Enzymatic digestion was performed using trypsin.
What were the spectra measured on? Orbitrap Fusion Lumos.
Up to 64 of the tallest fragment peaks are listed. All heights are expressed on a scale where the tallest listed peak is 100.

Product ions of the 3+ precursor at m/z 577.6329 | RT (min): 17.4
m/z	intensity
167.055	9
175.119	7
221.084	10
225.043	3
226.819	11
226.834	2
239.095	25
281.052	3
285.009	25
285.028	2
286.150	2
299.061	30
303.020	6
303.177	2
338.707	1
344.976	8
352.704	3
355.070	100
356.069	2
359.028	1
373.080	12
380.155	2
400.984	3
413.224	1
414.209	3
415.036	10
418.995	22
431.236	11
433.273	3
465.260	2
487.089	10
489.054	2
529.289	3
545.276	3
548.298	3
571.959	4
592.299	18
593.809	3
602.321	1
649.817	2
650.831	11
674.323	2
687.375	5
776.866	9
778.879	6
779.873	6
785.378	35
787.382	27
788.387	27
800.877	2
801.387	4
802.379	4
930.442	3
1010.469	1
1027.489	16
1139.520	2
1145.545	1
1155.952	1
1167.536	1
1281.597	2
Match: [+304.2071]-QDRPQQQ[+0.9840]NQQR, 0.85; [+304.2071]-QDRPQQQN[+0.9840]QQR, 0.10
Positional isomers that this scan does not fully resolve.
Mods: a TMTpro tag on the N-terminus and deamidation on Q7
Chemical formula: C63[13C]7H116N24[15N]2O25
Calculated monoisotopic mass: 1729.8780 Da
Precursor error: -0.7 ppm
Explained intensity: 21%
Backbone bonds with an ion: 10 of 10
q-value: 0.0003
From protein: Transcription termination factor Rho (rho, Q6MRL2)
Residues: 67-77
Protein's organism: Bdellovibrio bacteriovorus
Measured neutral mass: 1729.877 Da
Residues the ladder does not order: none
Fragment matches under the best match:
167.055	9	unknown
175.119	7	y1
221.084	10	unknown
225.043	3	unknown
226.819	11	unknown
226.834	2	unknown
239.095	25	unknown
281.052	3	unknown
285.009	25	unknown
285.028	2	unknown
286.150	2	y2-NH3
299.061	30	unknown
303.020	6	unknown
303.177	2	y2
338.707	1	unknown
344.976	8	unknown
352.704	3	b3 2+
355.070	100	unknown
356.069	2	unknown
359.028	1	unknown
373.080	12	unknown
380.155	2	unknown
400.984	3	unknown
413.224	1	y3-H2O
414.209	3	y3-NH3
415.036	10	unknown
418.995	22	unknown
431.236	11	y3
433.273	3	b1
465.260	2	b5 2+
487.089	10	unknown
489.054	2	unknown
529.289	3	b6 2+
545.276	3	y4
548.298	3	b2
571.959	4	prec-NH3 3+
592.299	18	y9 2+
593.809	3	b7 2+
602.321	1	unknown
649.817	2	y10 2+
650.831	11	b8 2+
674.323	2	y5
687.375	5	b3-NH3
776.866	9	unknown
778.879	6	unknown
779.873	6	unknown
785.378	35	unknown
787.382	27	unknown
788.387	27	unknown
800.877	2	unknown
801.387	4	unknown
802.379	4	y6
930.442	3	y7
1010.469	1	y8-NH3
1027.489	16	y8
1139.520	2	unknown
1145.545	1	unknown
1155.952	1	unknown
1167.536	1	unknown
1281.597	2	y10-NH3